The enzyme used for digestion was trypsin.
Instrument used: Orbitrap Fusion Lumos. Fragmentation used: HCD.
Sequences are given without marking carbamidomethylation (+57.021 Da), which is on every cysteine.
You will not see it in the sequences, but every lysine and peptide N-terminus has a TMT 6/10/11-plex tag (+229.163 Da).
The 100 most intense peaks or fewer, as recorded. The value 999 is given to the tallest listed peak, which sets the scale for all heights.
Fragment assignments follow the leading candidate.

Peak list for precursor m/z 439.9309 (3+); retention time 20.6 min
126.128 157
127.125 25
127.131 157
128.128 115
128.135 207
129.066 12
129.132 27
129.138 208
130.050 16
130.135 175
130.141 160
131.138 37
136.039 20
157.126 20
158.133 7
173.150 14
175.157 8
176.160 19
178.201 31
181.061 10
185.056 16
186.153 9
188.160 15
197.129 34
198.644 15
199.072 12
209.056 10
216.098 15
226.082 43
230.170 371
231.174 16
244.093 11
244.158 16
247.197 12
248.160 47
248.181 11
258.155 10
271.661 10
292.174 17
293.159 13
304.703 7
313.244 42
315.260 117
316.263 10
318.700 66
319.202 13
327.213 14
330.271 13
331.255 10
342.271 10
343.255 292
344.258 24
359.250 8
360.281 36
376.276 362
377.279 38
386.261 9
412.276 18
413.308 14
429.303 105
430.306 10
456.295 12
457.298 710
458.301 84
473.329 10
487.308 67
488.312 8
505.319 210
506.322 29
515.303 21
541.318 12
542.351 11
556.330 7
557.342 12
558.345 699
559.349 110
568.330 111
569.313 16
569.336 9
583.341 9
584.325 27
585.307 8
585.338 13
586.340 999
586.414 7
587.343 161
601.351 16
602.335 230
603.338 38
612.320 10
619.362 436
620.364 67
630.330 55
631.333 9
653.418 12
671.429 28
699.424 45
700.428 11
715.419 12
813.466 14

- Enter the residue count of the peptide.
  7 residues in total.

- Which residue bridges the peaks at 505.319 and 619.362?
  That is a gap of 114.043, so it matches asparagine (N) (residue mass 114.043).

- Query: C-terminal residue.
  Lysine, symbol K.

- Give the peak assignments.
  126.128 is tag reporter; 127.125 is tag reporter; 127.131 is tag reporter; 128.128 is tag reporter; 128.135 is tag reporter; 129.132 is tag reporter; 129.138 is tag reporter; 130.135 is tag reporter; 130.141 is tag reporter; 131.138 is tag reporter; 216.098 is internal NE-CO; 226.082 is internal NE-H2O; 230.170 is cleaved tag; 231.174 is cleaved tag isotope; 244.093 is internal NE; 244.158 is y2-H2O++; 315.260 is a1; 316.263 is a1 isotope; 343.255 is b1; 344.258 is b1 isotope; 359.250 is y1-NH3; 376.276 is y1; 377.279 is y1 isotope; 429.303 is a2; 430.306 is a2 isotope; 457.298 is b2; 458.301 is b2 isotope; 487.308 is y2-H2O; 488.312 is y2-H2O isotope; 505.319 is y2; 506.322 is y2 isotope; 558.345 is a3; 559.349 is a3 isotope; 568.330 is b3-H2O; 569.313 is b3-NH3; 569.336 is b3-H2O isotope; 586.340 is b3; 587.343 is b3 isotope; 601.351 is y3-H2O; 602.335 is y3-NH3; 603.338 is y3-NH3 isotope; 619.362 is y3; 620.364 is y3 isotope; 671.429 is a4; 699.424 is b4; 700.428 is b4 isotope; 715.419 is y4-NH3; 813.466 is b5

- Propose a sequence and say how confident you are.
  LNEINEK
P(correct): 0.95

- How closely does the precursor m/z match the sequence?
  With a calculated m/z of 439.9308, the error comes to +0.2 ppm.

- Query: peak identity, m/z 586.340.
  m/z 586.340 is due to b3, that is, the first 3 residues (LNE), charge 1+.

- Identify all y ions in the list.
  y1, y2 and y3.

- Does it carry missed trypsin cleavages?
  None.